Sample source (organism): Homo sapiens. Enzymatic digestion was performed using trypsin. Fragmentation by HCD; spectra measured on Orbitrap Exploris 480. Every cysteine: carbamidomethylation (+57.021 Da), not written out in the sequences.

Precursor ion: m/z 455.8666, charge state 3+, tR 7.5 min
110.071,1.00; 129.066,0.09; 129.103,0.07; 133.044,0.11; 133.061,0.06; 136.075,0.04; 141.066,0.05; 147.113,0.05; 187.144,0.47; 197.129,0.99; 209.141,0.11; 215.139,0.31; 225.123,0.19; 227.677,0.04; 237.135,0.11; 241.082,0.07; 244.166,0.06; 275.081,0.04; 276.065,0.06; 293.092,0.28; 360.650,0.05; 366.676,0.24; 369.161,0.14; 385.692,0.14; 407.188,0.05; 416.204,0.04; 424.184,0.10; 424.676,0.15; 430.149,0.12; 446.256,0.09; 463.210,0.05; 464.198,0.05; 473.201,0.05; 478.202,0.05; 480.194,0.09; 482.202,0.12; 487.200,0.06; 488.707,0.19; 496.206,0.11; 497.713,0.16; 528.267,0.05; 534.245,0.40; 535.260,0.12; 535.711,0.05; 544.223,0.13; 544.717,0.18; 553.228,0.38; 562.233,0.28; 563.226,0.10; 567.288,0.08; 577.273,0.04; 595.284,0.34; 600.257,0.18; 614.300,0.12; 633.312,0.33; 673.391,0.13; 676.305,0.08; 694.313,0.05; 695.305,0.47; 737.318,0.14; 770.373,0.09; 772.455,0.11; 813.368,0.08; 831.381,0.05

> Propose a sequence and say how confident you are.
* ELEEQHGIHCN (prob. 99%)

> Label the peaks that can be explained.
  133.061 y1
  293.092 y2
  430.149 y3
  600.257 y5
  737.318 y6
  369.161 y6++
  497.713 y8++
  562.233 y9++
  275.081 y2-H2O
  276.065 y2-NH3
  360.650 y6-NH3++
  424.676 y7-NH3++
  488.707 y8-H2O++
  553.228 y9-H2O++
  225.123 b2-H2O
  215.139 a2
  110.071 imm. H
  133.044 imm. C(cam)